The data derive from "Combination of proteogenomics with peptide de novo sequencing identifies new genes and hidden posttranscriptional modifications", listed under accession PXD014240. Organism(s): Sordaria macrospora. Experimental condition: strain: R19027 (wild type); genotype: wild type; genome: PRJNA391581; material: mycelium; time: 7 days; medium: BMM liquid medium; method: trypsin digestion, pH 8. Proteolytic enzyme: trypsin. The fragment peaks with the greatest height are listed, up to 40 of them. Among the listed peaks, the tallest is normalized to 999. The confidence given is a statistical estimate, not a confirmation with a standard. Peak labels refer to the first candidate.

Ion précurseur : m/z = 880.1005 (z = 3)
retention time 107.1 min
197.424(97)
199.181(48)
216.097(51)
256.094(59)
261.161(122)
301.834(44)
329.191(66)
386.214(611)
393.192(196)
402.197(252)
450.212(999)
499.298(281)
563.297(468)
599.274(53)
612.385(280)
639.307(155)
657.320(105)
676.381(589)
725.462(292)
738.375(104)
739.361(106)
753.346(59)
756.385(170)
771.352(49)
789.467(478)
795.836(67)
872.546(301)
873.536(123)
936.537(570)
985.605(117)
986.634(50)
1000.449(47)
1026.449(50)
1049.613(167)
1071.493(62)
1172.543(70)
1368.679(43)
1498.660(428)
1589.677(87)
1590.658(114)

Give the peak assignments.
  393.192 y3+ +AM(+15.99)R
  450.212 y4+ +G
  563.297 y5+ +L
  676.381 y6+ +L
  789.467 y7+ +L
  936.537 y8+ +F
  1049.613 y9+ +L
  402.197 b4+
  657.320 b7+ +PSA
  756.385 b8+ +V
  1000.449 b10+ +DE
  1071.493 b11+ +A
  1172.543 b12+ +T
  1589.677 b16+
  329.191 y3-CH4SO+
  386.214 y4-CH4SO+
  499.298 y5-CH4SO+
  612.385 y6-CH4SO+
  725.462 y7-CH4SO+
  639.307 b7-H2O+
  738.375 b8-H2O+
  739.361 b8-NH3+
  216.097 int NT
  261.161 int LF

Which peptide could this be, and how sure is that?
VSNTPSAVDEATADC(+57.02)ALFLLLGAM(+15.99)R [0.99]